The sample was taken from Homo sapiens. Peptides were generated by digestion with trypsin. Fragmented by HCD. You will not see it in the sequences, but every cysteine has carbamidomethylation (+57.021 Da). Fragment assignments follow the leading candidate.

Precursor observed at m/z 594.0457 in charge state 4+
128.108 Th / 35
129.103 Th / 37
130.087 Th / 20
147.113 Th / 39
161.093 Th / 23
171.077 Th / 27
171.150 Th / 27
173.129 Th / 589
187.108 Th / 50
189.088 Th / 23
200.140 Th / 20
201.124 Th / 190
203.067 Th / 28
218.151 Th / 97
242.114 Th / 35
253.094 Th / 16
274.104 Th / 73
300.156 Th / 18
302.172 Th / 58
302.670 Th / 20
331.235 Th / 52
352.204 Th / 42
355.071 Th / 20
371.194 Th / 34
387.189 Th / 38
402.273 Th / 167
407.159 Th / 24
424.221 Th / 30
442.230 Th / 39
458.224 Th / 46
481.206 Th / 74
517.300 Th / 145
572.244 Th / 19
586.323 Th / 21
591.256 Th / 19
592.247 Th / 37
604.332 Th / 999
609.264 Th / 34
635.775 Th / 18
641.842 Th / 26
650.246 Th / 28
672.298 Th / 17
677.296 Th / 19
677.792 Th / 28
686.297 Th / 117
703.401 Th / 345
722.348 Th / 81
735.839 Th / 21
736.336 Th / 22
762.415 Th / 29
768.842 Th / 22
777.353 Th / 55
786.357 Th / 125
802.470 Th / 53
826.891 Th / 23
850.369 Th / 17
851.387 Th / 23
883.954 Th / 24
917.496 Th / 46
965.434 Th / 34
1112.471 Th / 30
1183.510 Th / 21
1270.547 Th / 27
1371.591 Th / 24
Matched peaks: 147.113 (y_1 +K), 218.151 (y_2 +A), 331.235 (y_3 +L), 402.273 (y_4 +A), 517.300 (y_5 +D), 604.332 (y_6 +S), 302.670 (y_6(2+)), 703.401 (y_7 +V), 352.204 (y_7(2+)), 802.470 (y_8 +V), 917.496 (y_9 +D), 641.842 (y_12(2+) +HDL), 762.415 (y_14(2+) +LQ), 883.954 (y_16(2+) +NE), 201.124 (b_2 +SI), 302.172 (b_3 +T), 850.369 (b_8), 672.298 (b_12(2+)), 786.357 (b_14(2+) +LD), 129.103 (y_1-H2O), 130.087 (y_1-NH3), 200.140 (y_2-H2O), 586.323 (y_6-H2O), 371.194 (b_4-H2O), 442.230 (b_5-H2O), 777.353 (b_14-H2O(2+)), 826.891 (b_15-H2O(2+)), 173.129 (a_2), 161.093 (internal TS-CO), 171.077 (internal TS-H2O), 187.108 (internal VS), 189.088 (internal TS), 203.067 (internal SD), 253.094 (internal HD), 274.104 (internal SDA), 300.156 (internal DAL), 387.189 (internal SDAL), 407.159 (internal TSAM(ox)), 481.206 (internal HDLD)
Suggested sequence: SITSAM(ox)NELQHDLDVVSDALAK [0.99]
Mass error: +0.3 ppm
Intensity explained: 82%
Protein: Tryptophan 5-hydroxylase 1 (TPH1, P17752)
Precursor neutral mass: 2372.154 Da
Residues whose order the peaks leave open: S1-I2, S4-M6, N7-E8, L9-Q10, H11-D12